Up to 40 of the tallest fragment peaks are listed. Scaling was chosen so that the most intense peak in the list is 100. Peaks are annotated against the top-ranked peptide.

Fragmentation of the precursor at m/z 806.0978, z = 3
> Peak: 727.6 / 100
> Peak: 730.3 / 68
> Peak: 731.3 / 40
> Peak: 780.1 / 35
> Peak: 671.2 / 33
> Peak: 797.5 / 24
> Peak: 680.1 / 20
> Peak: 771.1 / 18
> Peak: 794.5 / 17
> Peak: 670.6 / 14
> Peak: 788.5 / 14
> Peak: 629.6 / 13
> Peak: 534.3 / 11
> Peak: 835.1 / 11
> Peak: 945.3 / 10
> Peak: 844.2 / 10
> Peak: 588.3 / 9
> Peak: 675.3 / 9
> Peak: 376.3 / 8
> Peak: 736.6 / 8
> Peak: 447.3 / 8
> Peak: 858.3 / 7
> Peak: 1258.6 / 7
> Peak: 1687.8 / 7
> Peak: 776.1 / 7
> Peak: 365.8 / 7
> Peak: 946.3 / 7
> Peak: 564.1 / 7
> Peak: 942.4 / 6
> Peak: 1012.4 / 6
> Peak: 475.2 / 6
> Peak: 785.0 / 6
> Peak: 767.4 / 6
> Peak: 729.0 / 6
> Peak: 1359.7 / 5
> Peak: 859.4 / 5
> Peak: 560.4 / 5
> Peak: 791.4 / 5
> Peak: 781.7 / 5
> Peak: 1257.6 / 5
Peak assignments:
ion	m/z
y1 +K[TMT6plex]	376.3
y2 +A	447.3
y3 +S	534.3
y5 +PV	730.3
y5^2+	365.8
y6 +Q	858.3
y7 +S	945.3
b10	1257.6
b10^2+	629.6
b11^2+ +T	680.1
b12^2+ +L	736.6
b13^2+ +S	780.1
b14^2+ +Q	844.2
b16^2+ +PV	942.4
b11-H2O^2+	671.2
b12-H2O^2+	727.6
b13-H2O^2+	771.1
b14-H2O^2+	835.1
y5 isotope	731.3
y6 isotope	859.4
y7 isotope	946.3
Proposed sequence: [TMT6plex]-ANGDYSGSYLTLSQPVSAK[TMT6plex]
ID confidence: 90%
Mods: a TMT 6/10/11-plex tag on the N-terminus and a TMT 6/10/11-plex tag on K19 | Monoisotopic mass: 2415.2687 Da | Error: +1.2 ppm | Explained intensity: 72% | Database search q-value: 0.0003 | Protein match: Pleckstrin homology-like domain family B member 2 (Phldb2, Q8K1N2) | Position in protein: 51-69 | Measured neutral mass: 2415.272 Da | Stretches of unproven order: A1-L10, P15-V16

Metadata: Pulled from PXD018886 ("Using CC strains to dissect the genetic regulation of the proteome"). Organism(s): Mus musculus. Experimental condition: material: liver; strain: Collaborative Cross inbred strains (mixed); mixed: 10 Collaborative Cross mice of both sexes plus pooled reference channel. The sample was digested using trypsin. Data were collected with CID fragmentation on Orbitrap Fusion Lumos. Fragments were measured at unit resolution, so match them within 0.5 m/z.